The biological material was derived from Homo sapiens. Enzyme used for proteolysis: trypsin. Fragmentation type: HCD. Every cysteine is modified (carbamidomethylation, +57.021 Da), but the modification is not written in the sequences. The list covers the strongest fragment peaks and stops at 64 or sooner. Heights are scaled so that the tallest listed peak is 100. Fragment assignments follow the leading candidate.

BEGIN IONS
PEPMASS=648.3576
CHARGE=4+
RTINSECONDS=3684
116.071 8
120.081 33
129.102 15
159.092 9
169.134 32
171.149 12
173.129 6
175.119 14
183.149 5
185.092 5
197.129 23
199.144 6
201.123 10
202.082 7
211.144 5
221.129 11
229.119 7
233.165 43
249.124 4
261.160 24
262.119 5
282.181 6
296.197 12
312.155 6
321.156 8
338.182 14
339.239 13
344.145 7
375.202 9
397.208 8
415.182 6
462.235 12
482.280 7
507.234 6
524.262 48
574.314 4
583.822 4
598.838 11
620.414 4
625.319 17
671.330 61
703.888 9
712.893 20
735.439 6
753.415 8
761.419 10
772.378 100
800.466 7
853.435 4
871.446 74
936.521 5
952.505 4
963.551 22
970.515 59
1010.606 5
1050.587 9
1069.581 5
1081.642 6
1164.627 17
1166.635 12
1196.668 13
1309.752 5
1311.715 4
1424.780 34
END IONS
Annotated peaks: 175.119 y1 +R, 338.182 y2 +Y, 524.262 y3 +W, 671.330 y4 +F, 772.378 y5 +T, 871.446 y6 +V, 970.515 y7 +V, 1069.581 y8 +V, 1166.635 y9 +P, 583.822 y9^2+, 261.160 b2 +LF, 375.202 b3 +N, 462.235 b4 +S, 800.466 b7 +PLK, 1010.606 b9 +PL, 1081.642 b10 +A, 1196.668 b11 +D, 598.838 b11^2+, 1309.752 b12 +L, 1424.780 b13 +D, 712.893 b13^2+, 761.419 b14^2+ +P, 321.156 y2-NH3, 507.234 y3-NH3, 853.435 y6-H2O, 952.505 y7-H2O, 703.888 b13-H2O^2+, 233.165 a2, 169.134 internal PV-CO, 171.149 internal VV-CO, 173.129 internal VT-CO, 183.149 internal PL-CO, 185.092 internal SP, 197.129 internal PV, 199.144 internal VV, 201.123 internal VT, 202.082 internal NS, 211.144 internal PL, 221.129 internal TF-CO, 229.119 internal DL, 249.124 internal TF, 262.119 internal FN, 282.181 internal PLA, 296.197 internal PVV, 312.155 internal DPV, 339.239 internal PLK, 344.145 internal DLD, 397.208 internal PLAD, 415.182 internal ADLD, 620.414 internal PLKPLA, 625.319 internal PLADLD, 120.081 F immonium, 159.092 W immonium
Candidate: LFNSPLKPLADLDPVVVTFWYR
Certainty: confident
Could also be: none in contention
Modifications: none; Theoretical neutral mass: 2589.3995 Da; Precursor error: +0.7 ppm; Measured neutral mass: 2589.401 Da; Stretches of unproven order: L1-F2, P5-K7, P8-L9